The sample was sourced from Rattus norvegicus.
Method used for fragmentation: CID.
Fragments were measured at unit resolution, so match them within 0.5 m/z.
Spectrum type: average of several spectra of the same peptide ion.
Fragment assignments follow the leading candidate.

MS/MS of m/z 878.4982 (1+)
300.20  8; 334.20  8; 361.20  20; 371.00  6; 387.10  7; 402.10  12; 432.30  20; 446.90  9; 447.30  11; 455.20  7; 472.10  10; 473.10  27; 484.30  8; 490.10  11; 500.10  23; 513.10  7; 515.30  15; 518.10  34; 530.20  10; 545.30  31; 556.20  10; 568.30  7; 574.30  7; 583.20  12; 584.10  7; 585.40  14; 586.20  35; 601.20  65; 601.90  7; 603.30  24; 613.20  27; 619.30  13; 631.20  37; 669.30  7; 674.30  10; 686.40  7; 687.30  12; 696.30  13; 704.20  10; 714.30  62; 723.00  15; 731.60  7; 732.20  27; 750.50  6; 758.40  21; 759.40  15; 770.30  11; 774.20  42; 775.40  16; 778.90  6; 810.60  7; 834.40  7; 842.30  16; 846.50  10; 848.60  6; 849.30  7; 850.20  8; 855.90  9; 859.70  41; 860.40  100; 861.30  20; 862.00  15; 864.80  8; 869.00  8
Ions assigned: y_3 at 361.20; y_4 at 432.30; y_5 at 545.30; y_6 at 674.30; b_5 at 518.10; b_6 at 631.20; b_7 at 732.20; b_5-H2O at 500.10; b_6-H2O at 613.20; b_7-H2O at 714.30; a_5 at 490.10; a_6 at 603.30; parent-H2O at 860.40
Suggested sequence: FGELALTK 99%
Chemical formula: C41H67N9O12
Theoretical neutral mass: 877.4909 Da
Explained intensity: 39%
Bonds covered: 6 of 7
Protein match: Trifunctional enzyme subunit alpha, mitochondrial (Hadha, Q64428)
Position in protein: 327-334
Order not shown by the fragments: F1-G2